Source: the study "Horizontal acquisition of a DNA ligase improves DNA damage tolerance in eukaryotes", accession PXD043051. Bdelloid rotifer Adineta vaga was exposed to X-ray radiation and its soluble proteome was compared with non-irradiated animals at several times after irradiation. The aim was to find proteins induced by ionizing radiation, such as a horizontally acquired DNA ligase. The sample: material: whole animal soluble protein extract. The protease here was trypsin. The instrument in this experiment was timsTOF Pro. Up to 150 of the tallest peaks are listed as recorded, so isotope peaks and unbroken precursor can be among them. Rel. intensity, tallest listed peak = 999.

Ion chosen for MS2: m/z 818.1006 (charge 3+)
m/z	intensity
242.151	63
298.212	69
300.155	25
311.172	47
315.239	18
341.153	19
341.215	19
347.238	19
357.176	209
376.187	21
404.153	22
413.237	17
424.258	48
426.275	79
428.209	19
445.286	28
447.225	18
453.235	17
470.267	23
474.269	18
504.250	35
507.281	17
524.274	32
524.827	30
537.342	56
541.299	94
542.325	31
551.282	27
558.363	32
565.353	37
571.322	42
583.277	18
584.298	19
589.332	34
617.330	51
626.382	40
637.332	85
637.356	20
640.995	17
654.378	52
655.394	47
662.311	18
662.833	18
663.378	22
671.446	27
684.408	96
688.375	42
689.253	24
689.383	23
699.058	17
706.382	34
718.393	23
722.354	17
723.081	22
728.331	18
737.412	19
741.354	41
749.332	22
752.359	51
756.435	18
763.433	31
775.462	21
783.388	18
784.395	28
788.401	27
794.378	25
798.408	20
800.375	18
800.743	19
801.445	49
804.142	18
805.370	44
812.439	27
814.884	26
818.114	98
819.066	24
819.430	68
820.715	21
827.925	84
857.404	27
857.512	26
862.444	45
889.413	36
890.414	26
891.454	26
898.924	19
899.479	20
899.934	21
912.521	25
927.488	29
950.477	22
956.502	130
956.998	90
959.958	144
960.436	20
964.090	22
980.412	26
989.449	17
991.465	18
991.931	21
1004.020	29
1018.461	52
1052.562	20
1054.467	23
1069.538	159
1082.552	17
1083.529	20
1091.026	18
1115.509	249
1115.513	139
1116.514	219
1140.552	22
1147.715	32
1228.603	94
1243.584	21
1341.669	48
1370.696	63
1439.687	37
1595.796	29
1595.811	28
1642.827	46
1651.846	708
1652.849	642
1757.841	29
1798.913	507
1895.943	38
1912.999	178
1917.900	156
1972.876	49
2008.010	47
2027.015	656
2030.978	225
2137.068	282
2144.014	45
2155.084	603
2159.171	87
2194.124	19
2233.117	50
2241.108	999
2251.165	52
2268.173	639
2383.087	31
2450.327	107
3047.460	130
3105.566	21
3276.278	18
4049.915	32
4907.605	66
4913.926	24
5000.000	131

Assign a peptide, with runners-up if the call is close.
AIIQDLFPNVLLPEHDYGELR [near certain]

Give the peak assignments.
y4	474.269
y5	637.332
y6	752.359
y7	889.413
y8	1018.461
y9	1115.513
y10	1228.603
y11	1341.669
y14	1651.846
y15	1798.913
y16 2+	956.502
y17	2027.015
y18	2155.084
y19	2268.173
b3	298.212
b4	426.275
b5	541.299
b6	654.378
b7	801.445
y11-NH3 2+	662.833
y15-NH3 2+	891.454
y18-H2O	2137.068
y18-NH3 2+	1069.538
b5-NH3	524.274
b6-NH3	637.356
b16-H2O 2+	899.479
int. IQ	242.151
int. GEL	300.155
int. PNV	311.172
int. IQD	357.176
int. DLF	376.187
int. PNVL	424.258
int. PNVLL	537.342
y7 M+1	890.414
y16 2+ M+1	956.998
y14 M+1	1652.849

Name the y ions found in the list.
y4, y5, y6, y7, y8, y9, y10, y11, y14, y15, y16, y17, y18 and y19.

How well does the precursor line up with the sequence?
Taking 818.1005 as the calculated m/z, the error equals +0.1 ppm.

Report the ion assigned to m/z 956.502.
At m/z 956.502 the ion is y16 2+, which denotes the last 16 residues (LFPNVLLPEHDYGELR), charge 2+.

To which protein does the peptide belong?
AAA+ ATPase domain-containing protein (EDS130_LOCUS22716, A0A814KBN1, Adineta ricciae), residues 1691 to 1711 (not unique: other genes encoding it, 8).